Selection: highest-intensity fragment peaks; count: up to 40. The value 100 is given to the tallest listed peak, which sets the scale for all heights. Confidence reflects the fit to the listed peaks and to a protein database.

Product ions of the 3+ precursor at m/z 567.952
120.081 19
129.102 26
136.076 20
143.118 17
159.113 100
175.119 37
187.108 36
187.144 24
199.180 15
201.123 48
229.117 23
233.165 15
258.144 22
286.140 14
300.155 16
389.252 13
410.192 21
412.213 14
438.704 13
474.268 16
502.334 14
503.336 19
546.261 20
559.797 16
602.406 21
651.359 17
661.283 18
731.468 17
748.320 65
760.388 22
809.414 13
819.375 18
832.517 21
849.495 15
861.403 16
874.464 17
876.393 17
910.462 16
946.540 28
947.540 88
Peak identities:
175.119	y1+ +R
546.261	y5+
661.283	y6+ +D
748.320	y7+ +S
861.403	y8+ +I
Ranked matches: {"QAIADAGLTISDANADR": "90%"}
Modifications: none
Elemental formula: C69H116N22O28
Intensity explained: 16%
Backbone bonds with an ion: 5 of 16
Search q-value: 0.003
Order taken from the database: Q1-T9, A13-D16

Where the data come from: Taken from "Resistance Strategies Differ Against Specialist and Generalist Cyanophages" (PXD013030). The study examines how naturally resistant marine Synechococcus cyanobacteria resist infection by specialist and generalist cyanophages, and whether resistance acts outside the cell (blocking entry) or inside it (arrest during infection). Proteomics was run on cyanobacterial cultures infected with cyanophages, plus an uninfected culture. The sample: organism: Synechococcus; treatment: cyanophage infection. Proteolytic enzyme: trypsin. Note that the data were acquired on Q Exactive with HCD fragmentation.